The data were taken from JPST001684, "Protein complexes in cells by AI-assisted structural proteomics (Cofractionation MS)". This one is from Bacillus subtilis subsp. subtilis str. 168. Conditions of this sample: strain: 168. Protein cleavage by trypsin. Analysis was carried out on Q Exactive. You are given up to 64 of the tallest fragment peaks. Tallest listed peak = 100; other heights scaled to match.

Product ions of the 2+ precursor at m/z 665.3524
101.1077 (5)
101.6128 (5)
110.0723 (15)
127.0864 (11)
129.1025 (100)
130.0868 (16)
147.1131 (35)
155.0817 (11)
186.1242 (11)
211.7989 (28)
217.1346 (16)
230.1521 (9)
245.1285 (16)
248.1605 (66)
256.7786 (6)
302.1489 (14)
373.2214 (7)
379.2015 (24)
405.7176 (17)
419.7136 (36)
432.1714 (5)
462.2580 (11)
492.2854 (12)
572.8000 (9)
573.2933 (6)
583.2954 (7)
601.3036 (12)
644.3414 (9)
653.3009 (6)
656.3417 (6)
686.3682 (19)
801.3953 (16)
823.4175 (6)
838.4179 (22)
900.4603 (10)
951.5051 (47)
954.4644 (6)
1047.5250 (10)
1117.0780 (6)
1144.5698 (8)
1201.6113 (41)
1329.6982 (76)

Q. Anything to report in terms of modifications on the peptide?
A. No.

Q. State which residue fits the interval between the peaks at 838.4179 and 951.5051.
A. The gap equals 113.0872 and corresponds to leucine or isoleucine (L/I), which has a residue mass of 113.0841.

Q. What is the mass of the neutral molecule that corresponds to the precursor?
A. By the relation M = (m/z − 1.00728) × 2, M is 1328.690 Da.

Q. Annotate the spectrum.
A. 147.1131 -> y1+, 248.1605 -> y2+, 379.2015 -> y3+, 492.2854 -> y4+, 686.3682 -> y6+, 801.3953 -> y7+, 900.4603 -> y8+, 1047.5250 -> y9+, 1144.5698 -> y10+, 572.8000 -> y10++, 1201.6113 -> y11+, 601.3036 -> y11++, 186.1242 -> b2+, 644.3414 -> b6+, 838.4179 -> b8+, 419.7136 -> b8++, 951.5051 -> b9+, 129.1025 -> y1-H2O+, 130.0868 -> y1-NH3+, 230.1521 -> y2-H2O+, 583.2954 -> b11-H2O++, 101.1077 -> a1+, 656.3417 -> precursor-H2O++, 1329.6982 -> precursor+, 127.0864 -> int(GP-CO), 155.0817 -> int(GP), 217.1346 -> int(PF-CO), 245.1285 -> int(PF), 302.1489 -> int(GPF), 653.3009 -> int(PFVDGH), 110.0723 -> immonium H

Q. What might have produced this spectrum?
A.
  KGPFVDGHLMTK - high

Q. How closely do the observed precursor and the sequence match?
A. From the calculated m/z, 665.3528, an error of -0.6 ppm follows.